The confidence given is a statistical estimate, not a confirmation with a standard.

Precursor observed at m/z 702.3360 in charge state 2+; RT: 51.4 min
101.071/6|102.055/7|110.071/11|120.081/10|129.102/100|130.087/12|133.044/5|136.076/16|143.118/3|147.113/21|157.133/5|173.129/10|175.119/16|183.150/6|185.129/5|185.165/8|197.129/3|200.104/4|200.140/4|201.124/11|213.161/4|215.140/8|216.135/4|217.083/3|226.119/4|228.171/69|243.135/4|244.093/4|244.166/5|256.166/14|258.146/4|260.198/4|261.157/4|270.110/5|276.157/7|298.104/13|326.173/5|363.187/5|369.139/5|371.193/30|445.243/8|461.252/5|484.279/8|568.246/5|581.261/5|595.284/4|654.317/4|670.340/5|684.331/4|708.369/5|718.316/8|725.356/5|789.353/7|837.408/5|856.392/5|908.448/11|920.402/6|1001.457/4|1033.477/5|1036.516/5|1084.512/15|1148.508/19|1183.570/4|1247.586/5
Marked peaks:
y2: 276.157
y3: 363.187
y5: 581.261
y6: 718.316
y7: 789.353
y8: 920.402
y9: 1033.477
y10: 1148.508
y11: 1247.586
b2: 256.166
b3: 371.193
b4: 484.279
y2-18: 258.146
y6-64: 654.317
y7-64: 725.356
y10-64: 1084.512
a1: 129.102
a2: 228.171
parent-64(2+): 670.340
int SK: 216.135
imm. E: 102.055
imm. H: 110.071
Peptide candidates:
- (cam)-VVDLMAHM(ox)ASKE (0.85)
PTMs: carbamidomethylation on the N-terminus and oxidation on M8 | Chemical formula: C58H98N16O20S2 | Theoretical neutral mass: 1402.6585 Da | Precursor error: -0.7 ppm | Matched intensity: 55% | Taxon: Homo sapiens | Precursor neutral mass: 1402.657 Da

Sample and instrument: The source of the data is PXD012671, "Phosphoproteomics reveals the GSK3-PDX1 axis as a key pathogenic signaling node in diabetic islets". Species listed for the study: Homo sapiens and Mus musculus. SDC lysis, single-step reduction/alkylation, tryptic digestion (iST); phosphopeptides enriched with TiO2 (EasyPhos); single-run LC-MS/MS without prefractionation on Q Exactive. Conditions of this sample: material: pancreatic islets. Enzymatic digestion was performed using trypsin. Instrument used: Q Exactive. Fragmentation used: HCD.